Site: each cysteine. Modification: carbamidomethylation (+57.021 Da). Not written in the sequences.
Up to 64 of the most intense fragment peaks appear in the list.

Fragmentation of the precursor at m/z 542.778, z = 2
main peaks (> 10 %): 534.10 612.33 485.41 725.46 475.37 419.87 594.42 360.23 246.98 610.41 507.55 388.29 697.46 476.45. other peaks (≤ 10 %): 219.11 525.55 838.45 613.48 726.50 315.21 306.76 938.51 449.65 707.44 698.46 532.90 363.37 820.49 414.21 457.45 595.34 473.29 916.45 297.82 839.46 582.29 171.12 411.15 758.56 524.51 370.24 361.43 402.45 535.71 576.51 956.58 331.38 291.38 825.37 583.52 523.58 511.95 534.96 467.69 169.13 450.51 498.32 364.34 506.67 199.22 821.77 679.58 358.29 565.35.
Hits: {"DMLLHSPSGK": "99%"}
Calculated monoisotopic mass: 1083.5383 Da
Bond coverage: 7 of 9
Protein: galacturonan 1,4-alpha-galacturonidase (M408DRAFT_66885, A0A0C2XLR1)
Species: Serendipita vermifera
Observed mass: 1083.541 Da
Stretches of unproven order: P7-G9
Interpreted peaks:
534.10 → prec-H2O^2
612.33 → y6
485.41 → y9^2
725.46 → y7
475.37 → y5
419.87 → y8^2
594.42 → y6-H2O
360.23 → b3
246.98 → b2
610.41 → b5
388.29 → y4
697.46 → b6
476.45 → y5 iso1
219.11 → a2
838.45 → y8
613.48 → y6 iso1
726.50 → y7 iso1
306.76 → y6^2
938.51 → b9
707.44 → y7-H2O
698.46 → b6 iso1
363.37 → y7^2
820.49 → y8-H2O
473.29 → b4
839.46 → y8 iso1
370.24 → y4-H2O
361.43 → b3 iso1

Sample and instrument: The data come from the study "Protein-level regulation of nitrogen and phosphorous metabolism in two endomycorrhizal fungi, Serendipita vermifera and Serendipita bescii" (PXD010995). This one is from Serendipita vermifera MAFF 305830. Recorded for this sample: method: 2D LC-MS/MS, LTQ Orbitrap. Digestion enzyme: trypsin. MS2 resolution: low (0.5 m/z tolerance).